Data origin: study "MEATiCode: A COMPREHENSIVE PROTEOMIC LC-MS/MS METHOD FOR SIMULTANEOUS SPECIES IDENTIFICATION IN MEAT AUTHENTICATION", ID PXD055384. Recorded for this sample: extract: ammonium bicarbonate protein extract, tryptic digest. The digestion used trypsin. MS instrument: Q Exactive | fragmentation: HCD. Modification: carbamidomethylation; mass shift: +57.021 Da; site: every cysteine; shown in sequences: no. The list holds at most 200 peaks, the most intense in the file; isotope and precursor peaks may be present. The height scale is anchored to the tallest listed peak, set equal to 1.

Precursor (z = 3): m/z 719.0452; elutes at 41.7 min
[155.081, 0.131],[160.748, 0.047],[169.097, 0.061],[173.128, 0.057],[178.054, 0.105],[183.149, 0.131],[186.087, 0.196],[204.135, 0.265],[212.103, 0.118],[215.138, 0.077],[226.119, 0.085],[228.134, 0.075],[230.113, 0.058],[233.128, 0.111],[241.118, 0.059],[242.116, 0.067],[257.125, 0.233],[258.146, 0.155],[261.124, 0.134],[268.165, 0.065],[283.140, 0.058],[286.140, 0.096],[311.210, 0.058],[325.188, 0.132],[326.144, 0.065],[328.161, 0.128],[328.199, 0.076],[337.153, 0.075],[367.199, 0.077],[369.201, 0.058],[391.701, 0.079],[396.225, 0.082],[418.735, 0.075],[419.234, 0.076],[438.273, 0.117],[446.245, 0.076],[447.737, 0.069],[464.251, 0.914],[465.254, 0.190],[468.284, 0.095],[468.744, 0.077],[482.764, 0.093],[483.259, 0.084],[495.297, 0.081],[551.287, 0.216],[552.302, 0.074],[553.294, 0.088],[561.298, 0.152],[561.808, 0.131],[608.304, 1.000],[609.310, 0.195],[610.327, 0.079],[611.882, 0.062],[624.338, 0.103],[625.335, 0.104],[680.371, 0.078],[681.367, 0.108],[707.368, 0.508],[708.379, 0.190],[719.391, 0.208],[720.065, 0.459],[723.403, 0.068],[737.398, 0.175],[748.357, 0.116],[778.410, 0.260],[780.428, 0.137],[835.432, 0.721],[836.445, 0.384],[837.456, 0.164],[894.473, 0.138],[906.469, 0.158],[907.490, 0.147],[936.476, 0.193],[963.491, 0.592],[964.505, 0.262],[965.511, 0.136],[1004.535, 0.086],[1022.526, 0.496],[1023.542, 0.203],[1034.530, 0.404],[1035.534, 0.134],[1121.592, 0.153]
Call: DGLPLGAGVGGAGVAGAGAVGSPYGK
Confidence in the match: very strong, 99%
Modifications: none | Precursor error: +3.2 ppm | Share of listed intensity explained: 57% | Bonds covered: 17 of 25 | From protein: Immunoglobulin like and fibronectin type III domain containing 1 (IGFN1, A0A8V1A3L4) | Position in protein: 778-803 | Organism: Gallus gallus | Observed mass: 2154.114 Da | Residues whose order the peaks leave open: D1-L3, P4-G6, G8-V9, A12-G13, G25-K26
Labelled peaks: 608.304 [y6], 464.251 [y4], 835.432 [y9], 963.491 [y11], 707.368 [y7], 1022.526 [b13], 1034.530 [y12], 204.135 [y2], 778.410 [y8], 257.125 [AGAG internal], 551.287 [y5], 186.087 [GAG internal], 609.310 [y6 13C], 465.254 [y4 13C], 906.469 [y10], 258.146 [a3], 1121.592 [b14], 894.473 [b11], 780.428 [b9], 261.124 [PY internal], 1035.534 [y12 13C], 233.128 [PY-CO internal], 624.338 [b7], 286.140 [b3], 553.294 [b6], 396.225 [PLGAG internal], 495.297 [PLGAGV internal], 367.199 [y3], 228.134 [AGV internal], 242.116 [GSP internal], 268.165 [GLP internal]